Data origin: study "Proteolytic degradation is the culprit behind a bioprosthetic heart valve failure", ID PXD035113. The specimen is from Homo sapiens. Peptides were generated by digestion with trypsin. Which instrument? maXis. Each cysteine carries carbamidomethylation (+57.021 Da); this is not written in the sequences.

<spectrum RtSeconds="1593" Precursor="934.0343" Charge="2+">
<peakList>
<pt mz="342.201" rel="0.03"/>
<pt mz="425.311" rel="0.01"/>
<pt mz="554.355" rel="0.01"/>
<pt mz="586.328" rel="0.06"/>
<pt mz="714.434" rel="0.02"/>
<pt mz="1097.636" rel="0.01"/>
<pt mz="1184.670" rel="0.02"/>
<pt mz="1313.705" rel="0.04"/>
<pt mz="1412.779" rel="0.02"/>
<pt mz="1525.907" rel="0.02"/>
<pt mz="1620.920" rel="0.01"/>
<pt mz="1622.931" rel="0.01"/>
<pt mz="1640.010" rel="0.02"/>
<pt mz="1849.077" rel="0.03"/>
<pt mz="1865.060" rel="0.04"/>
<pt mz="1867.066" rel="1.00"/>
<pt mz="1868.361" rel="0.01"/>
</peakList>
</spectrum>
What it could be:
* VLEMLPGSASKVLEAILP, probability 60%
Peak assignments: [(342.201, "b3"), (586.328, "b5"), (1184.670, "y12"), (1620.920, "b16-H2O"), (1867.066, "p")]